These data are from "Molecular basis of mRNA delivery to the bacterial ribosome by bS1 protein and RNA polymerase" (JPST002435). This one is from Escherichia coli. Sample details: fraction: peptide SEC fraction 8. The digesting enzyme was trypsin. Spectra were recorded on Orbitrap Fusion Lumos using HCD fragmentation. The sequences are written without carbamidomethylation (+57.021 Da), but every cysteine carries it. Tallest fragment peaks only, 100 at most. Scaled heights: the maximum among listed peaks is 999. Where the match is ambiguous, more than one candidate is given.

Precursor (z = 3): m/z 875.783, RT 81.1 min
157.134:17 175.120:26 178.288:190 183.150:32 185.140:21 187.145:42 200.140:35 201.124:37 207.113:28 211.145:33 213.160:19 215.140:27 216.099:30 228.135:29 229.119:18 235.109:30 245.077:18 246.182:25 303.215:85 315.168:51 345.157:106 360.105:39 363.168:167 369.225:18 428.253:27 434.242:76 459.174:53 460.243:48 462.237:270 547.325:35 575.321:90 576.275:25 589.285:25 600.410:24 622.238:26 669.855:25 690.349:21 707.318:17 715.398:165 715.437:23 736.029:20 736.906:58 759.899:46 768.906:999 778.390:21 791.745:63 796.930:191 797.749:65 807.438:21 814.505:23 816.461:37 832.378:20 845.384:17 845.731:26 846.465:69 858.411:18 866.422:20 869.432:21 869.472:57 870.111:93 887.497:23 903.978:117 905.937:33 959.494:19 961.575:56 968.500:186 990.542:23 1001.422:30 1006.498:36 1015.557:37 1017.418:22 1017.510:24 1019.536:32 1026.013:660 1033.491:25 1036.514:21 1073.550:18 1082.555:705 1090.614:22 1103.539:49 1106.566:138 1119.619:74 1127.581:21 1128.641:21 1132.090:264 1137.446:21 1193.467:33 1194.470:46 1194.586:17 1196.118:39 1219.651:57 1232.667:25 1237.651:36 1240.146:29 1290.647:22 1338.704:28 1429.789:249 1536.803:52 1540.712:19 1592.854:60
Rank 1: FSQVIDEDVYPILSLQSCLDKR
Conf.: 99%
Modifications: only the fixed ones
Cleavages seen: 15 of 21
Precursor neutral mass: 2624.327 Da
Order taken from the database: F1-S2, P11-I12, L15-Q16, S17-D20
What each peak is:
m/z 175.12: y1
m/z 183.15: int PI-CO
m/z 200.14: int QV-CO
m/z 201.12: int LS
m/z 207.11: a2
m/z 211.15: int PI
m/z 213.16: int VI
m/z 216.10: int SQ
m/z 228.14: int QV
m/z 229.12: int ID
m/z 235.11: b2
m/z 245.08: int DE
m/z 303.22: y2
m/z 315.17: int SQV
m/z 345.16: b3-H2O
m/z 360.11: int DED
m/z 363.17: b3
m/z 428.25: int SQVI
m/z 434.24: a4
m/z 459.17: int DEDV
m/z 462.24: b4
m/z 547.33: a5
m/z 575.32: b5
m/z 690.35: b6
m/z 715.40: y12++
m/z 778.39: y6
m/z 796.93: y13++
m/z 797.75: y20+++
m/z 846.47: y14++
m/z 870.11: precursor-NH3+++
m/z 903.98: y15++
m/z 959.49: y16-H2O++
m/z 968.50: y16++
m/z 1019.54: y8
m/z 1026.01: y17++
m/z 1033.49: b9
m/z 1073.55: y18-H2O++
m/z 1082.56: y18++
m/z 1106.57: y9
m/z 1132.09: y19++
m/z 1196.12: y20++
m/z 1219.65: y10
m/z 1429.79: y12
m/z 1592.85: y13